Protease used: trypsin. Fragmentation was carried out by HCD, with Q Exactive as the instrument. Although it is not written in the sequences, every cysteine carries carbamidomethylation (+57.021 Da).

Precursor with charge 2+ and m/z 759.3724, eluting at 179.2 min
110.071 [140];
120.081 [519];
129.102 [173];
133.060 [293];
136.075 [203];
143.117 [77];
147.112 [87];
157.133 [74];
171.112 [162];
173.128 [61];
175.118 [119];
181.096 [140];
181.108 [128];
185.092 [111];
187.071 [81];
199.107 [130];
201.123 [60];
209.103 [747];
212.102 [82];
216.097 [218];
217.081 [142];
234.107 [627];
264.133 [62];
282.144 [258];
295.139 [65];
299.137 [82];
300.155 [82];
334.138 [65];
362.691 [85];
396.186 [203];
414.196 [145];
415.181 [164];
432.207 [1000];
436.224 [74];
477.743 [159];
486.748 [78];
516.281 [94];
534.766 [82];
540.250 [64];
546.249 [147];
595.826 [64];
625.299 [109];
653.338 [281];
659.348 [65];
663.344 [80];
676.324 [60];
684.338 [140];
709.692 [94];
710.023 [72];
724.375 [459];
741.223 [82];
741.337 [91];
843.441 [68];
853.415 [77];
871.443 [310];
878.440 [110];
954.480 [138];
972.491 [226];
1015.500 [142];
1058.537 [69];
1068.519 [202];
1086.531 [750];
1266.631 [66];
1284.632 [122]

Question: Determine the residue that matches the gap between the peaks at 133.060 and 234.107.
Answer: The match is threonine (T): gap 101.047, residue mass 101.048.

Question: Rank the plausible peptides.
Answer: HAPSFLAFTNPTTN [secure, 99%]

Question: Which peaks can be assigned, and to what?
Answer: 432.207 -> y4+ | 1086.531 -> b10+ | 209.103 -> b2+ | 234.107 -> y2+ | 120.081 -> immonium F | 724.375 -> b7+ | 871.443 -> b8+ | 133.060 -> y1+ | 653.338 -> b6+ | 282.144 -> internal PTT-H2O | 972.491 -> b9+ | 216.097 -> y2-H2O+ | 1068.519 -> b10-H2O+ | 415.181 -> y4-NH3+ | 171.112 -> internal PT-CO | 477.743 -> b9-H2O++ | 546.249 -> y5+ | 414.196 -> y4-H2O+ | 217.081 -> y2-NH3+ | 684.338 -> b13-H2O++ | 110.071 -> immonium H | 181.096 -> internal PT-H2O | 954.480 -> b9-H2O+ | 199.107 -> internal PT | 181.108 -> a2+ | 1284.632 -> b12+ | 185.092 -> internal PS | 516.281 -> internal PSFLA | 362.691 -> b7++ | 300.155 -> internal PTT | 534.766 -> b10-H2O++ | 212.102 -> internal NP | 663.344 -> internal PSFLAF | 486.748 -> b9++ | 436.224 -> b8++ | 1058.537 -> a10+ | 1266.631 -> b12-H2O+ | 540.250 -> b5+

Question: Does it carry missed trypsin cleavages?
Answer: Zero missed sites.

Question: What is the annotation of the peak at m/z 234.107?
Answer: m/z 234.107 is identified as y2+, representing the last 2 residues (TN), charge 1+.

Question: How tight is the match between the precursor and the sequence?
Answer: The error is -0.5 ppm relative to the theoretical m/z of 759.3728.

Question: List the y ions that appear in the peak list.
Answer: y1, y2, y4 and y5.